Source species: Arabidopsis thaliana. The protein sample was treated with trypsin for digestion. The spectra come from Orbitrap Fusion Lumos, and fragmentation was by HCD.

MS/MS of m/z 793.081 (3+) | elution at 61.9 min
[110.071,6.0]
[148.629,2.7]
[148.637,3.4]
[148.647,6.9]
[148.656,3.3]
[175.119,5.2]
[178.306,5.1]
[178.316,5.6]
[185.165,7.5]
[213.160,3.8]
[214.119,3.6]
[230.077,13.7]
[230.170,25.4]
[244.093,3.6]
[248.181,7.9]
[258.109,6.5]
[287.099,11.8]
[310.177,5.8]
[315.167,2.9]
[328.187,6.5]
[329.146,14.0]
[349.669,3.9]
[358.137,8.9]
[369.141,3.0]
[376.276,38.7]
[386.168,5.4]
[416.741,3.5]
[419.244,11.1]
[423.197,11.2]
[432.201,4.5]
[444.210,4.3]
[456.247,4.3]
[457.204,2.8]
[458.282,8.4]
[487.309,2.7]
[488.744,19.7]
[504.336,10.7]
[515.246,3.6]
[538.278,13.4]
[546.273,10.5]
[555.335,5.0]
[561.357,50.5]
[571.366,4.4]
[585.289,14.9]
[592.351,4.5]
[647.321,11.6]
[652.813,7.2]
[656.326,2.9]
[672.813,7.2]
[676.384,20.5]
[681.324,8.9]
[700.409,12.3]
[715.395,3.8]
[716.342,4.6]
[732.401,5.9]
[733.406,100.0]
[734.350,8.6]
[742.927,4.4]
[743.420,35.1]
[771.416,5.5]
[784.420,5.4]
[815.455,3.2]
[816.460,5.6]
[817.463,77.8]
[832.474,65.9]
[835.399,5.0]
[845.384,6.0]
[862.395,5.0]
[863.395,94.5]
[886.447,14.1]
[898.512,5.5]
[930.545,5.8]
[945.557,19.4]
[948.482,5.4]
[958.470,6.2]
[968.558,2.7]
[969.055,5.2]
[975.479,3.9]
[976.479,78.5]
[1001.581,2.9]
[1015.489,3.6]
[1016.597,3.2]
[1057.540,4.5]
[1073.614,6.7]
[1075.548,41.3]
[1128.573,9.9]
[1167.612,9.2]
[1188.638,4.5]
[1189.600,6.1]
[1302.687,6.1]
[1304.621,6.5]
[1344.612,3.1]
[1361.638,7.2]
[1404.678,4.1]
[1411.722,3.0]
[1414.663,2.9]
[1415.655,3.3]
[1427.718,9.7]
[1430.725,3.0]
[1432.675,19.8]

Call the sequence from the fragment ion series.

The precursor at m/z 793.081 with charge 3+ has a neutral mass of 2376.221 Da.

From the C-terminus, the y series, with water plus one proton (19.018) as its origin:
y1 376.276: +357.258 = K(+229.16)
y2 504.336: +128.060 = Q
y3 561.357: +57.021 = G
y4 676.384: +115.027 = D
y5 733.406: +57.022 = G
y6 832.474: +99.068 = V
y7 945.557: +113.083 = L/I
y8 1016.597: +71.040 = A
y9 1073.614: +57.017 = G
y10 1188.638: +115.024 = a mass that would fit D
y11 1302.687: +114.049 = N
What is left from the last y ion to MH+: 1074.54 = a gap of unknown composition

b series, read from the N-terminus, starting from a proton (1.007):
b 546.273: +545.266 = a gap of unknown composition
b 647.321: +101.048 = T
b 734.350: +87.029 = S
b 863.395: +129.045 = E
b 976.479: +113.084 = L/I
b 1075.548: +99.069 = V
b 1189.600: +114.052 = N
b 1304.621: +115.021 = a mass that would fit D
b 1361.638: +57.017 = G
b 1432.675: +71.037 = A

Reading, N- to C-terminus: <545.266>TSELVN<115.021>GALVGDGQK[TMT6plex] (unresolved stretches are given as masses). Mass does not tell L from I, so L stands for either.

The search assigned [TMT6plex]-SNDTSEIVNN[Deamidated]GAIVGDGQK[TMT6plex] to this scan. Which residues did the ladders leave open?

545.266 Da is [TMT6plex]-SND, whose residues add up to 545.265.
115.021 Da is N[Deamidated], whose residues add up to 115.027.
Whole peptide: calculated 2376.217 Da, measured 2376.221.

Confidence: 99%
Peak identities:
ion	m/z
y1 +K[TMT6plex]	376.28
y2 +Q	504.34
y3 +G	561.36
y4 +D	676.38
y5 +G	733.41
y6 +V	832.47
y6^2	416.74
y7 +I	945.56
y8 +A	1016.60
y9 +G	1073.61
y10 +N[Deamidated]	1188.64
y11 +N	1302.69
b3 +[TMT6plex]-SND	546.27
b4 +T	647.32
b5 +S	734.35
b6 +E	863.40
b7 +I	976.48
b8 +V	1075.55
b9 +N	1189.60
b10 +N[Deamidated]	1304.62
b11 +G	1361.64
b12 +A	1432.68
y2-NH3	487.31
y5-H2O	715.40
y6-NH3	815.46
b5-H2O	716.34
b6-H2O	845.38
b7-H2O	958.47
b8-H2O	1057.54
b11-NH3	1344.61
b12-H2O	1414.66
b12-NH3	1415.66
a6	835.40
a7	948.48
a12	1404.68
internal IV-CO	185.17
internal IV	213.16
internal VN	214.12
internal ND	230.08
internal N[Deamidated]GA	244.09
internal NN[Deamidated]G	287.10
internal VNN[Deamidated]	329.15
internal NN[Deamidated]GA	358.14
internal VNN[Deamidated]G	386.17
internal EIVN	456.25
cleaved tag	230.17